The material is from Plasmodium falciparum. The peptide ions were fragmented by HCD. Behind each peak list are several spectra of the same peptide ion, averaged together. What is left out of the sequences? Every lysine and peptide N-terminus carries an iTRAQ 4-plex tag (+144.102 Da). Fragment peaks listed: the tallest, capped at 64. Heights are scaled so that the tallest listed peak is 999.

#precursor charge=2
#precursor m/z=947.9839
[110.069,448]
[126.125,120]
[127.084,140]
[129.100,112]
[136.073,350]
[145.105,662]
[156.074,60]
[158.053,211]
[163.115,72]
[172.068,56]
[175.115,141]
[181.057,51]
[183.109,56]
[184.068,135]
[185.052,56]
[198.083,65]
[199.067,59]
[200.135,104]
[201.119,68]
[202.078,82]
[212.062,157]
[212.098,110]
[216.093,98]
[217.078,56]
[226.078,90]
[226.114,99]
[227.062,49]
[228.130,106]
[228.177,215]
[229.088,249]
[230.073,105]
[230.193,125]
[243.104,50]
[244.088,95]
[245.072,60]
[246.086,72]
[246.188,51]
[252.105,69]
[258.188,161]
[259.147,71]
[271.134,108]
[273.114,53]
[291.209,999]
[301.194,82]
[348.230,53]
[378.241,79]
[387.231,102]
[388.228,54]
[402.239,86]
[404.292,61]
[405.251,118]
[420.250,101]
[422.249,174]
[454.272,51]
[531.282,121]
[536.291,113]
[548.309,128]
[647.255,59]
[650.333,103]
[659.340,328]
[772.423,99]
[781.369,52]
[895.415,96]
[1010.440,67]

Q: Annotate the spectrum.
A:
291.209  y1 +K
422.249  y2 +M
536.291  y3 +N
650.333  y4 +N
781.369  y5 +M
895.415  y6 +N
1010.440  y7 +D
258.188  b1 +I
387.231  b2 +E
531.282  b4 +SG
659.340  b5 +Q
772.423  b6 +I
230.193  a1
273.114  internal SGQ
145.105  cleaved tag
388.228  b2 isotope

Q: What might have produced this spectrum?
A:
  IESGQIIDNMNNMK: 0.99

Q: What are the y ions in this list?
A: y1, y2, y3, y4, y5, y6 and y7.